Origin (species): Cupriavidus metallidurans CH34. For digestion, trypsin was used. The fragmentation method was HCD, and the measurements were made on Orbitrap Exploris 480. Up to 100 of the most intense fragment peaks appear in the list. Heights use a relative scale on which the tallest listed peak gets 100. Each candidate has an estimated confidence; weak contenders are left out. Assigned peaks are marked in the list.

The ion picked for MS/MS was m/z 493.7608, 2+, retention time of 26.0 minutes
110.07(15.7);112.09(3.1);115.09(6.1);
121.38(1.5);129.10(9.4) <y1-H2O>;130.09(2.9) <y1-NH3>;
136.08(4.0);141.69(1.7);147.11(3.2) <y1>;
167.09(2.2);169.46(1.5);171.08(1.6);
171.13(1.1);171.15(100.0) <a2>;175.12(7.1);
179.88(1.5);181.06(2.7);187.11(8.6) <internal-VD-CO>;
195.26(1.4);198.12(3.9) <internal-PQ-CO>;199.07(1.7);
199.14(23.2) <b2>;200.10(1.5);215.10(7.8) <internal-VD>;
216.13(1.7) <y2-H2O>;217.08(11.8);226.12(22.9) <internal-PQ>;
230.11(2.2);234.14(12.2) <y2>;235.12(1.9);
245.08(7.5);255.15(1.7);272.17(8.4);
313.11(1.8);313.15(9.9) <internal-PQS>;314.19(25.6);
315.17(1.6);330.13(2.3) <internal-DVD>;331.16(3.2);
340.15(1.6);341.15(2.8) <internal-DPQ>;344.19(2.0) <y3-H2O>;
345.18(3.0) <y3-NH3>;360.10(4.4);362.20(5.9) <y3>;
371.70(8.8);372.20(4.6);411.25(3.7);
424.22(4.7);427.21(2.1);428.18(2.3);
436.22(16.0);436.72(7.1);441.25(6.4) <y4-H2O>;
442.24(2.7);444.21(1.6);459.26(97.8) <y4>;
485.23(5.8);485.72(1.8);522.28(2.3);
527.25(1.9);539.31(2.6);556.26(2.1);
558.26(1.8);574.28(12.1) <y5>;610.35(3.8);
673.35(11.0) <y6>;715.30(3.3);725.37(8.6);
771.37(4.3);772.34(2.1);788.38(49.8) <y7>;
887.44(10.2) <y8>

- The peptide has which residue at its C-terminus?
  Lysine (K).

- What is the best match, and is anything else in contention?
  VVDVDPQSK (very strong)

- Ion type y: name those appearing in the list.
  y1, y2, y3, y4, y5, y6, y7 and y8.